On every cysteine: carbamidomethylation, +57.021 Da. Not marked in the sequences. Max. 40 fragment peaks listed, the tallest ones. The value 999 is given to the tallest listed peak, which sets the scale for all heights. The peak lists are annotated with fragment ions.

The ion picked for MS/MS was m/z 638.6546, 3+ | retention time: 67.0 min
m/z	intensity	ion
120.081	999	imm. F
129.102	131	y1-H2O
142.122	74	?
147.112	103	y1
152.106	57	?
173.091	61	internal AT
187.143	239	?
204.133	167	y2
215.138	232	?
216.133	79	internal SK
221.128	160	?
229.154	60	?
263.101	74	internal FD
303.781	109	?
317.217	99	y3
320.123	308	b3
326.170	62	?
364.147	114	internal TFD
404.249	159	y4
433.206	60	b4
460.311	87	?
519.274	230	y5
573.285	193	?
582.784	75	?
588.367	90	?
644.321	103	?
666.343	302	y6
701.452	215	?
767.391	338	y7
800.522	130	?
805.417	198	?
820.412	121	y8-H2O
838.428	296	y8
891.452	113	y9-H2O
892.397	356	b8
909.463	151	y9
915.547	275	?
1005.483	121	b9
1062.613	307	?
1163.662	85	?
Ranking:
1) DGFISKEDLAATFDSLGK, 99%
Mods: none
Calculated mass: 1912.9418 Da
Precursor error: +0.1 ppm
Source protein: Myosin regulatory light polypeptide 9-like (LOC116288977, A0A6P8H882)
Order not shown by the fragments: D1-F3, S5-D8

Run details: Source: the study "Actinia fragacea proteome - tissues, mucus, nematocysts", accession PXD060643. Organism(s): Actinia fragacea. The protease used was trypsin. The peptide ions were fragmented by HCD; the mass spectrometer was Q Exactive HF.